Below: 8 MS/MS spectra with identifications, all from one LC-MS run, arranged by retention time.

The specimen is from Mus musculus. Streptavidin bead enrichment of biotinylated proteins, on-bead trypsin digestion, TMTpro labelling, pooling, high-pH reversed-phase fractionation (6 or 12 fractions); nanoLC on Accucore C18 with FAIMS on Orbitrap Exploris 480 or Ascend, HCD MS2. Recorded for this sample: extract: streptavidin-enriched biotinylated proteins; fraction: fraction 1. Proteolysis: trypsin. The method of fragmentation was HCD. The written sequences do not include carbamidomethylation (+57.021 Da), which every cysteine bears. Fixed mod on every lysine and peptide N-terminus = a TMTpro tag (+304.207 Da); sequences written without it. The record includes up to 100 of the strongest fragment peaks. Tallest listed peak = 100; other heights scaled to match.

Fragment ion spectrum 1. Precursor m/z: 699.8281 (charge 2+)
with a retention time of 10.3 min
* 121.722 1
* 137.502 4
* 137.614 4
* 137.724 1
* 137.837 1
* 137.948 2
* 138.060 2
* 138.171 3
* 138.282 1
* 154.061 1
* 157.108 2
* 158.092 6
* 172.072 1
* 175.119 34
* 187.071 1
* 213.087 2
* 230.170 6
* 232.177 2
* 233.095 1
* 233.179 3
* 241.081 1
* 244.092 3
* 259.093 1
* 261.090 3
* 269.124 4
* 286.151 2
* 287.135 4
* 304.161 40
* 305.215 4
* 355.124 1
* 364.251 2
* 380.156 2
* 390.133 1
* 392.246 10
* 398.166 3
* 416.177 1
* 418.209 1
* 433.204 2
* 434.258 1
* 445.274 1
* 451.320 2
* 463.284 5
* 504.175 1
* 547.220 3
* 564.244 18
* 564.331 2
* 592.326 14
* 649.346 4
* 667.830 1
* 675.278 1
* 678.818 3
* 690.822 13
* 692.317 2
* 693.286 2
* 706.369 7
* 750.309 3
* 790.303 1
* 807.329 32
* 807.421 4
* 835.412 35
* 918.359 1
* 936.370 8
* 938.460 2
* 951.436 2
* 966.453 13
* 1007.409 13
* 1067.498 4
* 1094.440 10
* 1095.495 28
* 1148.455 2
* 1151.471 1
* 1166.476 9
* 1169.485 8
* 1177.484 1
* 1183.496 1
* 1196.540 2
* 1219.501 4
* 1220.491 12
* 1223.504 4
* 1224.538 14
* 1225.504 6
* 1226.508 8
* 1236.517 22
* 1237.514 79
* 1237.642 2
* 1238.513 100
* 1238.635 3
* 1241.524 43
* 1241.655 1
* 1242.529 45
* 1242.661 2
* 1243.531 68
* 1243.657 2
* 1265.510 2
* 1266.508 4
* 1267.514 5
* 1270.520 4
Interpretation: SAEGGEMEER (0.99)
Theoretical neutral mass: 1397.6417 Da
Organism: Mus musculus
Fragment assignments: 157.108 y1-H2O, 158.092 y1-NH3, 175.119 y1, 244.092 internal EGG, 286.151 y2-H2O, 287.135 y2-NH3, 304.161 y2, 305.215 intact tag, 364.251 a1, 390.133 internal EME, 392.246 b1, 416.177 y3-NH3, 433.204 y3, 445.274 b2-H2O, 463.284 b2, 547.220 y4-NH3, 564.244 y4, 564.331 a3, 592.326 b3, 649.346 b4, 675.278 y5-H2O, 690.822 precursor-H2O^2, 693.286 y5, 706.369 b5, 750.309 y6, 790.303 y7-NH3, 807.329 y7, 807.421 a6, 835.412 b6, 918.359 y8-H2O, 936.370 y8, 938.460 a7, 966.453 b7, 1007.409 y9, 1067.498 a8, 1095.495 b8, 1196.540 a9, 1224.538 b9

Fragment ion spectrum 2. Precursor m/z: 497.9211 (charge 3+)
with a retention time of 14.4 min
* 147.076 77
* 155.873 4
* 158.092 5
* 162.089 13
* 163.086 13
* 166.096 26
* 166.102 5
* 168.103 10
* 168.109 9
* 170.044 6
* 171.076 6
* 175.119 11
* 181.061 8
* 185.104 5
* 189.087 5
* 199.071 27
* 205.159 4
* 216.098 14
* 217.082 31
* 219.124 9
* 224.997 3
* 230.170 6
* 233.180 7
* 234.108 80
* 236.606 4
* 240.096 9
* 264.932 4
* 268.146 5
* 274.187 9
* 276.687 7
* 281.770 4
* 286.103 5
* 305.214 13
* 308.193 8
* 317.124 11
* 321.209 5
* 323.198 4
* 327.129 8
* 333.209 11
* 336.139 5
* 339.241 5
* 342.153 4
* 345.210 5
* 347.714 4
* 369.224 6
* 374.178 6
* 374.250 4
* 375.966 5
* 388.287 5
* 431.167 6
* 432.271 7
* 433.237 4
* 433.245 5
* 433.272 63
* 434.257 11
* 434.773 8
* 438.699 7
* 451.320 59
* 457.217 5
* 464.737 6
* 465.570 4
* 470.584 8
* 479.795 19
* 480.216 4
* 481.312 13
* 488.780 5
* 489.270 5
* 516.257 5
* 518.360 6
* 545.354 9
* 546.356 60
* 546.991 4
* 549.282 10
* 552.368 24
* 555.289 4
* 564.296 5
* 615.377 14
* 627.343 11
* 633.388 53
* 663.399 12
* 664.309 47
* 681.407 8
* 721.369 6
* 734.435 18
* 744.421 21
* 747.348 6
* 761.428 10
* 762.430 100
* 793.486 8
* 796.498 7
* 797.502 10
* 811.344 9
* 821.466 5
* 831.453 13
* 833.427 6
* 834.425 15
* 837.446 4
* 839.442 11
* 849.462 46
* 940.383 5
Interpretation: EDDM(ox)ETK (0.90)
Theoretical neutral mass: 1490.7420 Da
Organism: Mus musculus
Fragment assignments: 276.687 y2^2, 305.214 intact tag, 434.257 b1, 451.320 y1, 549.282 b2, 552.368 y2, 663.399 y3-H2O, 664.309 b3, 681.407 y3, 747.348 b4-CH4SO, 811.344 b4, 940.383 b5

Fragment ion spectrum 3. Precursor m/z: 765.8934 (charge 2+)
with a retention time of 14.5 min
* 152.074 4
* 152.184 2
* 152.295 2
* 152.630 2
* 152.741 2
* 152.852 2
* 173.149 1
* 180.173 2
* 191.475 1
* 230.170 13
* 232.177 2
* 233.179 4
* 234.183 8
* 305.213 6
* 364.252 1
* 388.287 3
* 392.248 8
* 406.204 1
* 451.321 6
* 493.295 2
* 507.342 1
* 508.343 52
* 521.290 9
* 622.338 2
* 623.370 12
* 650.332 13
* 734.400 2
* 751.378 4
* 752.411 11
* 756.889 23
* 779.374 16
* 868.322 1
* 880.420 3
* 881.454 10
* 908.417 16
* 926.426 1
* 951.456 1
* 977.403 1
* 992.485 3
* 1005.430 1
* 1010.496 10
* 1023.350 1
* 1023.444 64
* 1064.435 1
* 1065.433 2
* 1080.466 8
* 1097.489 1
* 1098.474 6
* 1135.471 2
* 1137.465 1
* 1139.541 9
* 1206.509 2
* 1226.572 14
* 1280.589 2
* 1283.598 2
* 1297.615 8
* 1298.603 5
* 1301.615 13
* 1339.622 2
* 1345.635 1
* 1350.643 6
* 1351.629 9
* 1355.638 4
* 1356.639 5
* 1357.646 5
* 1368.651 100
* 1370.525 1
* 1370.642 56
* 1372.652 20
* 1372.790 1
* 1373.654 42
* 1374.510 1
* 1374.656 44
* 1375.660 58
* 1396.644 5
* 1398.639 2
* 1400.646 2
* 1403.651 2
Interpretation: SEEEEDGK (0.99)
Theoretical neutral mass: 1529.7706 Da
Organism: Mus musculus
Fragment assignments: 305.213 intact tag, 364.252 a1, 392.248 b1, 451.321 y1, 493.295 a2, 508.343 y2, 521.290 b2, 622.338 a3, 623.370 y3, 650.332 b3, 734.400 y4-H2O, 751.378 a4, 752.411 y4, 756.889 precursor-H2O^2, 779.374 b4, 880.420 a5, 881.454 y5, 908.417 b5, 992.485 y6-H2O, 1005.430 b6-H2O, 1010.496 y6, 1023.444 b6, 1080.466 b7, 1139.541 y7

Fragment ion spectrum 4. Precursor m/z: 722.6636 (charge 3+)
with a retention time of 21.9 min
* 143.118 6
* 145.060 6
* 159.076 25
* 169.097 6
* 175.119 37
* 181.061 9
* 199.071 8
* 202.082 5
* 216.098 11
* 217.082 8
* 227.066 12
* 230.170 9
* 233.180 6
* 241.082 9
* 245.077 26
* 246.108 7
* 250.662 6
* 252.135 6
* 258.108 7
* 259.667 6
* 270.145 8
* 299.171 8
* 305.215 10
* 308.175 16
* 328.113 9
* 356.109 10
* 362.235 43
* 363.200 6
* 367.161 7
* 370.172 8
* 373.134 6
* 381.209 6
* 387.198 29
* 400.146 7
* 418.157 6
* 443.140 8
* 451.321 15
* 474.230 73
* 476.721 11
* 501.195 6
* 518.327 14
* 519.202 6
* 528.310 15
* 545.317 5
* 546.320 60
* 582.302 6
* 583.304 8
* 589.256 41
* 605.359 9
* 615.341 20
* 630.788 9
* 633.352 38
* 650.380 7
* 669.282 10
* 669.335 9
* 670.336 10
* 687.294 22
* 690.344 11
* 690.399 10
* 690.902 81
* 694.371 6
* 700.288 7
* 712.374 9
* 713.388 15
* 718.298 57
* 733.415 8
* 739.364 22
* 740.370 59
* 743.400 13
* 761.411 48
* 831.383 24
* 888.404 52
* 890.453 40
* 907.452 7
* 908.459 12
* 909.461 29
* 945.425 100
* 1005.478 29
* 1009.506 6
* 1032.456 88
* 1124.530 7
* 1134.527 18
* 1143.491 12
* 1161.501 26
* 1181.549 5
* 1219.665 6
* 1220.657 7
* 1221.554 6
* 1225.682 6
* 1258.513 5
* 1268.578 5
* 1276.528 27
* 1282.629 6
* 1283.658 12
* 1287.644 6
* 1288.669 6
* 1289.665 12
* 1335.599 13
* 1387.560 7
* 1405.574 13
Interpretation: GPSSQEDESGGLEDSPDR (0.99)
Theoretical neutral mass: 2164.9681 Da
Organism: Mus musculus
Fragment assignments: 145.060 internal SG, 175.119 y1, 199.071 internal ES-H2O, 202.082 internal SGG, 216.098 internal SQ, 217.082 internal ES, 227.066 internal ED-H2O, 245.077 internal ED, 258.108 internal QE, 305.215 intact tag, 362.235 b1, 370.172 y3-NH3, 373.134 internal QED, 387.198 y3, 474.230 y4, 518.327 a3, 528.310 b3-H2O, 546.320 b3, 589.256 y5, 605.359 a4, 615.341 b4-H2O, 633.352 b4, 700.288 y6-H2O, 718.298 y6, 733.415 a5, 743.400 b5-H2O, 761.411 b5, 831.383 y7, 888.404 y8, 890.453 b6, 945.425 y9, 1005.478 b7, 1032.456 y10, 1134.527 b8, 1143.491 y11-H2O, 1161.501 y11, 1221.554 b9, 1258.513 y12-H2O, 1276.528 y12, 1335.599 b11, 1387.560 y13-H2O, 1405.574 y13

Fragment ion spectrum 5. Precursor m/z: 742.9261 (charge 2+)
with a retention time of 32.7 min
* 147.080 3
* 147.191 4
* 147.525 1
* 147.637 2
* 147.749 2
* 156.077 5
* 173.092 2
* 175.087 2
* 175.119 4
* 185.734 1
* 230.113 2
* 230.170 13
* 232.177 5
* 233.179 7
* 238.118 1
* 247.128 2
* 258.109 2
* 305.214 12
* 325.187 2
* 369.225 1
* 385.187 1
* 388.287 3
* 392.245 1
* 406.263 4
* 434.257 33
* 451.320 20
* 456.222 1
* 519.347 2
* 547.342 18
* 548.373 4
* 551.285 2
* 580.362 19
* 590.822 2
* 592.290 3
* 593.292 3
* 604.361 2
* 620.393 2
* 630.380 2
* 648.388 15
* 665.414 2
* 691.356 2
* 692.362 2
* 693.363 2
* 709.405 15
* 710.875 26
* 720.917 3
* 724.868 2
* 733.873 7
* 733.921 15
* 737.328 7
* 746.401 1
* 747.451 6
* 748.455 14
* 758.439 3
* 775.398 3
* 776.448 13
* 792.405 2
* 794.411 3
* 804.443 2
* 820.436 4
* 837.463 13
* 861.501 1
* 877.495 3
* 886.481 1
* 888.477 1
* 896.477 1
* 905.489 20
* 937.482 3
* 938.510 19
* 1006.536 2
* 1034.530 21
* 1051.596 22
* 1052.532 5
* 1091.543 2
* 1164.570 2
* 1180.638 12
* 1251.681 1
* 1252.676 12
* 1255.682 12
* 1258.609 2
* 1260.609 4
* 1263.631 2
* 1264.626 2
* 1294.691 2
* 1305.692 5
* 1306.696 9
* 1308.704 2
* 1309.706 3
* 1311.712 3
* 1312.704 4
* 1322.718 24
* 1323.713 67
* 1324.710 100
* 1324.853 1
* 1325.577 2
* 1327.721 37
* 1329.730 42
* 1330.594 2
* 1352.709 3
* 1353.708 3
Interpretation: ELTQEEK (0.99)
Theoretical neutral mass: 1483.8379 Da
Fragment assignments: 305.214 intact tag, 406.263 a1, 434.257 b1, 451.320 y1, 519.347 a2, 547.342 b2, 580.362 y2, 620.393 a3, 630.380 b3-H2O, 648.388 b3, 709.405 y3, 733.921 precursor-H2O^2, 748.455 a4, 758.439 b4-H2O, 776.448 b4, 820.436 y4-NH3, 837.463 y4, 877.495 a5, 905.489 b5, 938.510 y5, 1006.536 a6, 1034.530 b6, 1051.596 y6

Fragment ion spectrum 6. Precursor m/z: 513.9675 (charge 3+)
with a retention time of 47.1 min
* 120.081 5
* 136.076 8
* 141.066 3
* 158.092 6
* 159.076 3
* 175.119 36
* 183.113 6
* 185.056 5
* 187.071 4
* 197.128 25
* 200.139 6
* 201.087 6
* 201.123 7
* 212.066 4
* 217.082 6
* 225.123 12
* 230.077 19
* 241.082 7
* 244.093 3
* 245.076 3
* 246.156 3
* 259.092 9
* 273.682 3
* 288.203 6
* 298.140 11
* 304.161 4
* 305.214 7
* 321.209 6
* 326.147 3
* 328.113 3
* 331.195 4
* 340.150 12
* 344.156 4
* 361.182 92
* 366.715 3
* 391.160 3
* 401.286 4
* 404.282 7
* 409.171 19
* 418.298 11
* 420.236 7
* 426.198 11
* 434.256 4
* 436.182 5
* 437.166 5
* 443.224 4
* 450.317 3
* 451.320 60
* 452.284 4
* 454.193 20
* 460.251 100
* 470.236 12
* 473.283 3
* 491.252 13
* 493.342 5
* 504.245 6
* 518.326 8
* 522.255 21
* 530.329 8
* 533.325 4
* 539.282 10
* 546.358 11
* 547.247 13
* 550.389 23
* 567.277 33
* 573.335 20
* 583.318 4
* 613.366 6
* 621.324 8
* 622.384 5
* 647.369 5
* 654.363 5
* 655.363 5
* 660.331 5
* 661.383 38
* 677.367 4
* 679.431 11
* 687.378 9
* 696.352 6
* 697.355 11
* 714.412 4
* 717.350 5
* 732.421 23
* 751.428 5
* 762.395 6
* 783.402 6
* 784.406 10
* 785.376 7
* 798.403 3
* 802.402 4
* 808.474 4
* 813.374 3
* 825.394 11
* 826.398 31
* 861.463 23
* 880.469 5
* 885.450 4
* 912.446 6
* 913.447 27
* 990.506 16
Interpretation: LQDAEEVK (0.99)
Theoretical neutral mass: 1538.8801 Da
Fragment assignments: 305.214 intact tag, 418.298 b1, 451.320 y1, 546.358 b2, 550.389 y2, 661.383 b3, 679.431 y3, 714.412 b4-H2O, 732.421 b4, 808.474 y4, 861.463 b5, 990.506 b6

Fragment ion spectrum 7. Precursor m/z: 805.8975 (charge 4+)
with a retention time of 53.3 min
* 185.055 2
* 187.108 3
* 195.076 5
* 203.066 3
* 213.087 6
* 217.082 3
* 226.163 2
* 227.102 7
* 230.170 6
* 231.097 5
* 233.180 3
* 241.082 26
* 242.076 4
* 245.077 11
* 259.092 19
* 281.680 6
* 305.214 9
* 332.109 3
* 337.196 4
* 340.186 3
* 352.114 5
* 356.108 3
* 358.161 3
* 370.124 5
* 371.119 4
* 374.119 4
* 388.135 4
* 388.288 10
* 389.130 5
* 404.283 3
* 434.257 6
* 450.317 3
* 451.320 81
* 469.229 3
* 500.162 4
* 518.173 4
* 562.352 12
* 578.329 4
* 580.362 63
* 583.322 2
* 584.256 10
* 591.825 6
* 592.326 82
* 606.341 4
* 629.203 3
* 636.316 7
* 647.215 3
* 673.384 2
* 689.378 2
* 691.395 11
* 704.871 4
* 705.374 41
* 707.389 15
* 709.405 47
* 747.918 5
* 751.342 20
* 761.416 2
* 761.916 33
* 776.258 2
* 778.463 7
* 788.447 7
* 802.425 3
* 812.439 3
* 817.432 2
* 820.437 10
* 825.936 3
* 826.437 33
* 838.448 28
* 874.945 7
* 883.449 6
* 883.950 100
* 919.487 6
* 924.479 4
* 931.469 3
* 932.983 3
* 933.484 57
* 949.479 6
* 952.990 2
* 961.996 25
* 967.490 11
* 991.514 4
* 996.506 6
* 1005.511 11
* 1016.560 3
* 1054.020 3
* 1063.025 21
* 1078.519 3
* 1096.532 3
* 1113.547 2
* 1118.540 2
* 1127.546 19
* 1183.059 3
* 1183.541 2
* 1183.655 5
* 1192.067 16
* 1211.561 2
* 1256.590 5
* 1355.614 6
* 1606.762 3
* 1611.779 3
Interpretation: ESDDKPEIEDVGSDEEEEEK (0.99)
Theoretical neutral mass: 3219.5612 Da
Organism: Mus musculus
Fragment assignments: 185.055 internal SD-H2O, 203.066 internal SD, 217.082 internal ED-CO, 226.163 y1^2, 227.102 internal PE, 231.097 internal EE-CO, 241.082 internal EE-H2O, 245.077 internal ED, 259.092 internal EE, 281.680 y2-H2O^2, 305.214 intact tag, 332.109 internal SDE, 340.186 internal PEI, 356.108 internal DEE-H2O, 358.161 internal IED, 370.124 internal EEE-H2O, 374.119 internal DEE, 388.135 internal EEE, 389.130 internal GSDE, 434.257 b1, 451.320 y1, 469.229 internal PEIE, 562.352 y2-H2O, 580.362 y2, 583.322 b5-H2O^2, 584.256 internal PEIED, 592.326 b5^2, 636.316 b3, 691.395 y3-H2O, 705.374 b7^2, 709.405 y3, 751.342 b4, 761.916 b8^2, 817.432 b9-H2O^2, 820.437 y4-H2O, 826.437 b9^2, 838.448 y4, 874.945 b10-H2O^2, 883.950 b10^2, 924.479 b11-H2O^2, 933.484 b11^2, 949.479 y5-H2O, 952.990 b12-H2O^2, 961.996 b12^2, 967.490 y5, 996.506 b13-H2O^2, 1005.511 b13^2, 1054.020 b14-H2O^2, 1063.025 b14^2, 1078.519 y6-H2O, 1096.532 y6, 1118.540 b15-H2O^2, 1127.546 b15^2, 1183.059 b16-H2O^2, 1183.655 b5, 1192.067 b16^2, 1211.561 y7, 1256.590 b17^2, 1355.614 y9

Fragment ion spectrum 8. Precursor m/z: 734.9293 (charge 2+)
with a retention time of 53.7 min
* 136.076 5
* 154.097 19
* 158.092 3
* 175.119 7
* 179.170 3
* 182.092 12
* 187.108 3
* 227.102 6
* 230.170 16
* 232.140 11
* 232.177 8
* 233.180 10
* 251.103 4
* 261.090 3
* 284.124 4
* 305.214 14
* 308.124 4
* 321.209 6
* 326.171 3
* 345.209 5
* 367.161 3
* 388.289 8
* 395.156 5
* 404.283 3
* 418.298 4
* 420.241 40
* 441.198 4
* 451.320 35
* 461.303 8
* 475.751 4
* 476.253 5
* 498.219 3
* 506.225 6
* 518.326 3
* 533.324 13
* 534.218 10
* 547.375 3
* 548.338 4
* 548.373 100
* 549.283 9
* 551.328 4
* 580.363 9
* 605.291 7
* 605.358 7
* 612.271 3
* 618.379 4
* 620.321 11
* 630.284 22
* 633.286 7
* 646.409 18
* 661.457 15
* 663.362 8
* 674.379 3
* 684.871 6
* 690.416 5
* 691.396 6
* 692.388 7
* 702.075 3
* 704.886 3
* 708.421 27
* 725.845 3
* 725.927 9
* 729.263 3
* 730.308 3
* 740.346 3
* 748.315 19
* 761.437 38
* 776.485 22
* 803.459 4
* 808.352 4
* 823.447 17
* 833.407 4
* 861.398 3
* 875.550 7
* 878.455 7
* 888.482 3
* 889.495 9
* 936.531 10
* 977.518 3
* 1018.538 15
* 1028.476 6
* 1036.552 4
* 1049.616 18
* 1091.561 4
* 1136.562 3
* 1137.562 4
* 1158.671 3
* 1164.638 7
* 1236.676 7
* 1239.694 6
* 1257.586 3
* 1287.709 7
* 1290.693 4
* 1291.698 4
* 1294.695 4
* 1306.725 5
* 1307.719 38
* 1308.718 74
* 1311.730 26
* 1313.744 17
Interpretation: DLLDQEK (0.99)
Theoretical neutral mass: 1467.8430 Da
Organism: Mus musculus
Fragment assignments: 305.214 intact tag, 420.241 b1, 451.320 y1, 533.324 b2, 580.363 y2, 646.409 b3, 690.416 y3-H2O, 691.396 y3-NH3, 708.421 y3, 725.927 precursor-H2O^2, 761.437 b4, 823.447 y4, 889.495 b5, 936.531 y5, 1018.538 b6, 1049.616 y6